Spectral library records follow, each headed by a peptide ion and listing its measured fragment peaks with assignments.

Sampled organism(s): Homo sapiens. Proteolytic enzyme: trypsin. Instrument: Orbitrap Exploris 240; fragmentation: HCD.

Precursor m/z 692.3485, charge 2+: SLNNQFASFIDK
120.081 = 6 = immonium F / 126.926 = 4 / 129.102 = 9 = y1-H2O / 147.113 = 12 = y1 / 173.128 = 100 = a2 / 201.124 = 21 = b2 / 212.067 = 8 / 228.134 = 12 = internal LN / 229.093 = 8 = internal NN / 252.130 = 5
256.126 = 5 / 262.141 = 29 = y2 / 263.137 = 6 / 315.167 = 6 = b3 / 340.128 = 7 / 375.225 = 15 = y3 / 464.888 = 5 / 522.292 = 11 = y4 / 609.324 = 21 = y5 / 680.366 = 27 = y6
682.357 = 6 / 827.439 = 24 = y7 / 828.427 = 31 / 938.465 = 9 = y8-NH3 / 955.502 = 8 = y8 / 956.495 = 13 / 1069.534 = 9 = y9 / 1070.536 = 16 / 1118.558 = 5 / 1167.551 = 13
1184.568 = 29
Reliability: near certain, 99%